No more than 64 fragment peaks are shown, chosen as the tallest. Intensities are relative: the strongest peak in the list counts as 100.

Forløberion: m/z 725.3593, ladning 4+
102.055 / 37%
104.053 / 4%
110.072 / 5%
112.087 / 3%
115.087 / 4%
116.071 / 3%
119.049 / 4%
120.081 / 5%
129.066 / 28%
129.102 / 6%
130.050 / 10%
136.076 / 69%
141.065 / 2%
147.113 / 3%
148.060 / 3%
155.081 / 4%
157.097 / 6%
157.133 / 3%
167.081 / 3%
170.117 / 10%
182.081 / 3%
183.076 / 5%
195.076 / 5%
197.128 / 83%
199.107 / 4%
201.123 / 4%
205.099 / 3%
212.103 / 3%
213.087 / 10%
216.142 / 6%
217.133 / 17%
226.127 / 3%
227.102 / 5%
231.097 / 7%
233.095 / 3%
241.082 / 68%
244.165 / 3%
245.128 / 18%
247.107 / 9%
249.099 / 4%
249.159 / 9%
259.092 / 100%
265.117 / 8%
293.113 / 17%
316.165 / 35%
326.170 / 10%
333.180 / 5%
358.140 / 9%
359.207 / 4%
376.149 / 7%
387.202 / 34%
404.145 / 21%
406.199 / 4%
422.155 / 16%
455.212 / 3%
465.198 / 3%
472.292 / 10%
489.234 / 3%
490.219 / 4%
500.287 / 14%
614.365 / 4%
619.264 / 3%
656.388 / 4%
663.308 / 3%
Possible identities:
* EAGLPDGVLNYVPGSGSEIGDYLVDHPK [possible, 60%]
* other [possible, 40%]
Assignments:
a1	102.055
immonium H	110.072
y1-18	129.102
immonium Y	136.076
y1	147.113
b2-18	183.076
y2	244.165

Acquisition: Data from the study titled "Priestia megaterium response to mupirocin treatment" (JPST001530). Sample: Priestia megaterium NBRC 15308 = ATCC 14581. The sample: strain: NBRC 15308 (ATCC 14581). The peptides result from digestion with trypsin. The peptides were measured on Q Exactive.